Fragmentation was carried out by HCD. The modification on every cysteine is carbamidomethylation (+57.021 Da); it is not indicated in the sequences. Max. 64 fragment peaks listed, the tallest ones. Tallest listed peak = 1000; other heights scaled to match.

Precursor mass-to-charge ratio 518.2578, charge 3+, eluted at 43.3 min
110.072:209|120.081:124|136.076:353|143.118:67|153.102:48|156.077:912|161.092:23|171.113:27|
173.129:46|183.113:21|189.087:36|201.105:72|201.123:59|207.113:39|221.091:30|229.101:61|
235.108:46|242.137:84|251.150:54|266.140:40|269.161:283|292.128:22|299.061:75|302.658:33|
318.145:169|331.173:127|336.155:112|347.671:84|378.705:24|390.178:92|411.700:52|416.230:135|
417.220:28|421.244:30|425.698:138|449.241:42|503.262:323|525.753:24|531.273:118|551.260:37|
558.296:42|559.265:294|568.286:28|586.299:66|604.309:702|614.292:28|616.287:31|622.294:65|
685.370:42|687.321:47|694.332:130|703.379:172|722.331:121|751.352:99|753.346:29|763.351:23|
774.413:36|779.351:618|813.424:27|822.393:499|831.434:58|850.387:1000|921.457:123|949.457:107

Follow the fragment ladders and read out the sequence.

The neutral mass of the precursor (m/z 518.2578, 3+) is 1551.752 Da.

y series from the C-terminal end, starting value H2O + H+ (19.018):
y1 156.077: +137.059 = H
y2 269.161: +113.084 = L/I
y3 416.230: +147.069 = F
y4 503.262: +87.032 = S
y5 604.309: +101.047 = T
y6 703.379: +99.070 = V
y7 774.413: +71.034 = A
y8 831.434: +57.021 = G
Gap between the last y ion and the whole peptide (MH+): 721.32 = residues left unassigned

b series, read from the N-terminus, beginning at a proton (1.007):
b 331.173: +330.166 = residues left unassigned
b 559.265: +228.092 = possibly D + L/I, or E + V, or M + P, or N + N
b 722.331: +163.066 = Y
b 779.351: +57.020 = G
b 850.387: +71.036 = A
b 949.457: +99.070 = V

Sequence with mass gaps: <330.166><228.092>YGAVTSFLH. L stands for leucine or isoleucine, which have the same mass.

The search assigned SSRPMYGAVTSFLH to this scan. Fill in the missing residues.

SSR weighs 330.165, for the gap of 330.166.
PM weighs 228.093, for the gap of 228.092.
Total: 1551.750 Da calculated, 1551.752 Da from the precursor.

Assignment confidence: very strong
Peak assignments:
y1 156.077
y2 269.161
y3 416.230
y4 503.262
y5 604.309
y5++ 302.658
y6 703.379
y7 774.413
y8 831.434
b3 331.173
b5 559.265
b6 722.331
b7 779.351
b7++ 390.178
b8 850.387
b8++ 425.698
b9 949.457
b10++ 525.753
y2-H2O 251.150
y5-H2O 586.299
y6-H2O 685.370
y7-H2O++ 378.705
y8-H2O 813.424
a5 531.273
a6 694.332
a7 751.352
a8 822.393
a9 921.457
int(AV-CO) 143.118
int(TS-CO) 161.092
int(AV) 171.113
int(VT-CO) 173.129
int(VT-H2O) 183.113
int(TS) 189.087
int(PM-CO) 201.105
int(VT) 201.123
int(SF-CO) 207.113
int(YG) 221.091
int(PM) 229.101
int(SF) 235.108
int(YGA) 292.128
int(TSF-H2O) 318.145
int(TSF) 336.155
int(TSFL) 449.241
H immonium 110.072
F immonium 120.081
Y immonium 136.076